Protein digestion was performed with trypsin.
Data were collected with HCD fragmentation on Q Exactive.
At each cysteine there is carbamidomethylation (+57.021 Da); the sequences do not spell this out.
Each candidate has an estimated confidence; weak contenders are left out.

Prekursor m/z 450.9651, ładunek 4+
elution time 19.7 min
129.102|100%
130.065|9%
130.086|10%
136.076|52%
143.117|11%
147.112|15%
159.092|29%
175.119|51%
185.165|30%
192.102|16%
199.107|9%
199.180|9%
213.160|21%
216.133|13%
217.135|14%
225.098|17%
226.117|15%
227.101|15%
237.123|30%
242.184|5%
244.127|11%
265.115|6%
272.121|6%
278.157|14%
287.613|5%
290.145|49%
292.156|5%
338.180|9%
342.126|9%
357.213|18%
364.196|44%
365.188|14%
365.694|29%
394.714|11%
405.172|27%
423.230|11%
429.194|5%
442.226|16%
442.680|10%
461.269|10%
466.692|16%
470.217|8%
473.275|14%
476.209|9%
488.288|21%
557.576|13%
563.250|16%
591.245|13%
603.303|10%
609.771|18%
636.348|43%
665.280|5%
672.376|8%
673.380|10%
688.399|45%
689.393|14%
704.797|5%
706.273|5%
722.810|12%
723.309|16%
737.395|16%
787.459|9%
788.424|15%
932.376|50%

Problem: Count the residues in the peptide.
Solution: 15 residues long.

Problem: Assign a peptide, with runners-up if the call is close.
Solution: IKDPEASKPEDWDDR
Confidence in the match: firm
Lower-ranked matches: nothing close

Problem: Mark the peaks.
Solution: 175.12 -> y1 | 932.38 -> y7 | 290.15 -> y2 | 159.09 -> imm. W | 405.17 -> y3 | 357.21 -> b3 | 609.77 -> y10^2 | 466.69 -> y7^2 | 442.23 -> int SKPE | 563.25 -> y14^3 | 723.31 -> y12^2 isotope | 591.25 -> y4 | 722.81 -> y12^2 | 342.13 -> int DPE | 665.28 -> y11-H2O^2 | 706.27 -> y5 | 292.16 -> b5^2 | 287.61 -> y4-NH3^2 | 242.18 -> b2

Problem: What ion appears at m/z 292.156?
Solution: The identity of the m/z 292.156 peak is b5^2: the first 5 residues (IKDPE), charge 2+.

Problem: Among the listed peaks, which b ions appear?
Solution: b2, b3 and b5.